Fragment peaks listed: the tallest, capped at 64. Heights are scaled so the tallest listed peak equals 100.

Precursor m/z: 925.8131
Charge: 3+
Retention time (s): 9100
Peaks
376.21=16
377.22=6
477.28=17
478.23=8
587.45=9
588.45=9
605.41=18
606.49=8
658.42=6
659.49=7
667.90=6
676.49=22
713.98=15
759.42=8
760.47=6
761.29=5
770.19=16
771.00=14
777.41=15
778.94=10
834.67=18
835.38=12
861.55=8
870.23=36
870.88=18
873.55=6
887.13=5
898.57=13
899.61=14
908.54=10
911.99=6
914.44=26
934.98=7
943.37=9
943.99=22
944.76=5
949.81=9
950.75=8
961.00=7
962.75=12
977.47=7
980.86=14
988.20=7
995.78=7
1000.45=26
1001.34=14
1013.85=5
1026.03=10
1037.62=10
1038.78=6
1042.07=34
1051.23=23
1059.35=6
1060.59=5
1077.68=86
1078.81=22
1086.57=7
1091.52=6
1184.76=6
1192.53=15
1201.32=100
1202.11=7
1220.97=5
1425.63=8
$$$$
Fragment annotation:
  376.21 y1
  477.28 y2
  605.41 y3
  606.49 y3 M+1
  658.42 y4-H2O
  759.42 y5-H2O
  770.19 b12++
  777.41 y5
  834.67 b13++
  870.88 y13++
  873.55 y6-NH3
  943.37 b15++
  1000.45 b16++
  1037.62 y7
  1038.78 y7 M+1
  1091.52 y8-NH3
  1425.63 b11
Interpretation: (+229.16)-SIASADM(+15.99)DFNQLEAFLTAQTK(+229.16), 99%
PTMs: a TMT 6/10/11-plex tag on the N-terminus, oxidation on M7 and a TMT 6/10/11-plex tag on K21
Explained intensity: 23%
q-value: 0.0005
From protein: COMM domain-containing protein 1 (COMMD1, Q8N668)

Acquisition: Organism(s): Homo sapiens. Sample conditions: fraction: 17. The enzyme used for digestion was trypsin. MS2 spectra: CID, acquired on Orbitrap Fusion Lumos. Fragment tolerance: 0.5 m/z.